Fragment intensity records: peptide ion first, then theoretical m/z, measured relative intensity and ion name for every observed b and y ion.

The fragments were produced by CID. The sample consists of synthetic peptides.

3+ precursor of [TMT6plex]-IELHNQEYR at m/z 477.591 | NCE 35
175.119	7	y1
234.116	6	y3++
338.182	80	y2
343.254	6	b1
355.167	4	y5++
361.724	48	b4++
418.745	44	b5++
423.696	39	y6++
467.225	19	y3
482.774	9	b6++
544.760	4	y8++
547.296	100	b7++
585.381	73	b3
595.283	30	y4
628.827	14	b8++
709.326	83	y5
722.440	13	b4
836.483	2	b5
846.385	3	y6

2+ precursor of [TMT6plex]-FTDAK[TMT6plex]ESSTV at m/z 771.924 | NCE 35
377.239	10	b1
475.771	1	y7++
478.286	7	b2
511.308	14	b5++
522.241	1	y5
533.285	2	y8++
575.829	47	b6++
593.313	100	b3
619.345	22	b7++
662.861	32	b8++
664.350	14	b4
713.385	43	b9++
879.498	6	y6
950.536	85	y7
1021.608	2	b5
1065.562	9	y8
1150.651	2	b6
1166.610	13	y9

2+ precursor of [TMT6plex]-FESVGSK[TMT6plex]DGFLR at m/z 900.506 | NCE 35
377.239	6	b1
492.293	81	y4
506.281	15	b2
554.819	1	y8++
593.313	11	b3
597.350	2	b7++
604.353	2	y9++
607.320	5	y5
647.869	18	y10++
654.864	20	b8++
683.374	3	b9++
692.382	7	b4
712.391	3	y11++
749.403	6	b5
756.909	13	b10++
813.451	12	b11++
836.435	9	b6
964.578	4	y6
1051.610	4	y7
1108.631	18	y8
1193.693	4	b7
1207.700	6	y9
1294.732	14	y10
1308.720	100	b8
1365.741	2	b9
1423.774	8	y11
1512.810	3	b10
1625.894	10	b11

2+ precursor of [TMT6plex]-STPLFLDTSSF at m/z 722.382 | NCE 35
253.118	11	y2
317.202	3	b1
340.150	8	y3
418.250	19	b2
441.198	8	y4
556.225	51	y5
628.387	38	b4
669.309	35	y6
775.455	49	b5
816.377	22	y7
888.539	100	b6
1003.566	24	b7
1026.514	14	y9
1104.614	22	b8
1191.646	16	b9

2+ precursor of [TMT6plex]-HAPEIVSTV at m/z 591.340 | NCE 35
219.134	6	y2
306.166	10	y3
332.684	5	b4++
367.229	3	b1
389.226	52	b5++
405.234	3	y4
438.761	100	b6++
482.277	45	b7++
518.318	5	y5
532.801	15	b8++
664.362	8	b4
744.414	6	y7
777.446	29	b5
815.451	3	y8
876.514	56	b6
963.546	11	b7

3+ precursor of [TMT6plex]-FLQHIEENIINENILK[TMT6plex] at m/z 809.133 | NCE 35
376.276	16	y1
377.239	4	b1
378.224	6	b4++
434.766	4	b5++
489.360	41	y2
490.323	9	b2
499.287	4	b6++
563.808	12	b7++
602.444	12	y3
618.381	6	b3
620.830	36	b8++
677.372	100	b9++
716.487	20	y4
733.914	14	b10++
755.440	6	b4
790.935	6	b11++
845.529	11	y5
855.457	23	b12++
868.524	8	b5
904.509	11	y13++
912.478	23	b13++
959.572	36	y6
969.020	46	b14++
997.567	3	b6
1025.562	29	b15++
1072.656	25	y7
1126.609	3	b7
1185.740	2	y8
1240.652	2	b8
1299.783	2	y9
1353.736	4	b9
1466.820	4	b10

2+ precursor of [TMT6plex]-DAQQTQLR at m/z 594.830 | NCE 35
175.119	13	y1
259.158	1	y4++
288.203	3	y2
323.188	2	y5++
345.197	59	b1
416.234	24	b2
517.309	37	y4
544.293	49	b3
645.368	17	y5
672.351	52	b4
773.399	46	b5
844.464	100	y7
901.458	60	b6
1014.542	39	b7

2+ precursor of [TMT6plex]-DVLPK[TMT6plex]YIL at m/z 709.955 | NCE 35
245.186	2	y2
345.197	41	b1
431.784	2	y5++
444.266	27	b2
488.326	3	y6++
506.334	15	b5++
537.860	8	y7++
557.350	42	b3
587.865	89	b6++
644.407	100	b7++
654.402	36	b4
765.507	4	y4
862.560	54	y5
975.644	22	y6
1074.712	17	y7

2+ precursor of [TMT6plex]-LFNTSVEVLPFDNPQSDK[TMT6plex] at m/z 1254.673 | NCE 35
376.276	12	y1
490.323	5	b2
491.303	4	y2
578.335	8	y3
604.366	9	b3
705.413	8	b4
706.393	3	y4
792.445	11	b5
803.446	25	y5
891.514	20	b6
917.489	75	y6
1020.556	52	b7
1032.516	10	y7
1119.625	83	b8
1179.584	6	y8
1232.709	100	b9
1276.637	95	y9
1329.762	2	b10
1389.721	39	y10
1476.830	3	b11
1488.790	13	y11
1591.857	29	b12
1617.832	12	y12
1705.900	10	b13
1716.901	3	y13
1803.933	5	y14
1904.980	4	y15
1931.011	2	b15

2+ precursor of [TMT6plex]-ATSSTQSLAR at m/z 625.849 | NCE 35
175.119	2	y1
246.156	2	y2
301.207	22	b1
338.193	2	y6++
359.240	7	y3
402.255	20	b2
425.225	4	y8++
446.272	16	y4
489.287	13	b3
574.331	12	y5
576.319	100	b4
675.378	13	y6
677.367	16	b5
762.410	16	y7
805.425	20	b6
849.442	24	y8
892.457	37	b7
950.490	45	y9
1005.541	23	b8
1076.578	41	b9

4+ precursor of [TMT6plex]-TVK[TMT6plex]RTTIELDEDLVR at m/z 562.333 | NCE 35
175.119	3	y1
274.187	1	y2
315.220	1	b4+++
373.688	1	y6++
387.271	16	y3
394.276	2	b3++
420.280	2	b7+++
463.294	14	b8+++
500.989	5	b9+++
502.298	6	y4
539.331	47	b10+++
551.293	18	y9++
573.374	2	b6++
582.345	8	b11+++
606.349	3	y13+++
620.688	100	b12+++
631.341	8	y5
639.372	1	y14+++
652.341	2	y11++
658.382	10	b13+++
691.405	4	b14+++
694.437	4	b8++
730.391	2	y12++
746.368	5	y6
750.979	1	b9++
808.493	4	b10++
859.452	4	y7
930.528	14	b12++
987.070	5	b13++
988.495	3	y8

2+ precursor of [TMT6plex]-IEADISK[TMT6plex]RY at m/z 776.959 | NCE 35
338.182	2	y2
343.254	10	b1
448.282	21	y5++
472.297	21	b2
505.795	2	y6++
541.314	17	y7++
543.334	7	b3
605.835	4	y8++
608.371	5	b7++
658.361	100	b4
686.422	48	b8++
695.440	80	y3
782.472	6	y4
858.477	3	b6
895.556	89	y5
1010.583	8	y6
1081.620	19	y7
1210.663	19	y8
1215.735	3	b7